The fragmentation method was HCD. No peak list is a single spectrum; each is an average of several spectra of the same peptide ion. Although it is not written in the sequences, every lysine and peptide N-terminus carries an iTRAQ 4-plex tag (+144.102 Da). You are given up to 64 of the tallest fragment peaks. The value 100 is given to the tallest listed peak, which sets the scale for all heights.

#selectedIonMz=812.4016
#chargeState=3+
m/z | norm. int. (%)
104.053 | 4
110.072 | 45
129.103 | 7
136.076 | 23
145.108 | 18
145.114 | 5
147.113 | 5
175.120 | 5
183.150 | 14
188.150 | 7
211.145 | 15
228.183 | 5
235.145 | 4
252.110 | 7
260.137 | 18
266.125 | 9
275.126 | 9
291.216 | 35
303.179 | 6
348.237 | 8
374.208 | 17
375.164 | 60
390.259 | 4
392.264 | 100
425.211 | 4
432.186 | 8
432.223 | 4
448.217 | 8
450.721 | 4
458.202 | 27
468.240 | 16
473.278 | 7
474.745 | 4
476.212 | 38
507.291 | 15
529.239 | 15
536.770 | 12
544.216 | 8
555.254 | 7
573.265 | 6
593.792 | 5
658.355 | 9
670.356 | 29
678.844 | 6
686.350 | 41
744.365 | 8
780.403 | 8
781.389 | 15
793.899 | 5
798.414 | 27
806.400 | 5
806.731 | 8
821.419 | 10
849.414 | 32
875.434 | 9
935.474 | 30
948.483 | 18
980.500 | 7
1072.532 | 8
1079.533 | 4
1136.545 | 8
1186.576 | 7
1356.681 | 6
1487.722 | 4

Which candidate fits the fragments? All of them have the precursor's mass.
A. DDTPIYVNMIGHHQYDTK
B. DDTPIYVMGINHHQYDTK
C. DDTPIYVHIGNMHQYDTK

B

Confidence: 99%
Peak annotations:
y1	291.216
y2	392.264
y3	507.291
y4	670.356
y5	798.414
y6	935.474
y6²⁺	468.240
y7	1072.532
y7²⁺	536.770
y8	1186.576
y8²⁺	593.792
y10	1356.681
y10²⁺	678.844
y11	1487.722
y11²⁺	744.365
y12²⁺	793.899
y13²⁺	875.434
y15²⁺	980.500
b1	260.137
b2	375.164
b3	476.212
b4	573.265
b5	686.350
b6	849.414
b7	948.483
b8	1079.533
b9	1136.545
y5-H2O	780.403
y5-NH3	781.389
b3-H2O	458.202
b4-H2O	555.254
a3	448.217
a5	658.355
a6	821.419
prec-H2O³⁺	806.400
prec-NH3³⁺	806.731
internal PI-CO	183.150
internal PI	211.145
internal NH	252.110
internal HQ	266.125
internal HH	275.126
internal PIY	374.208
internal PIYV	473.278
internal HQYD	544.216
imm M	104.053
imm H	110.072
imm Y	136.076
tag ion	145.108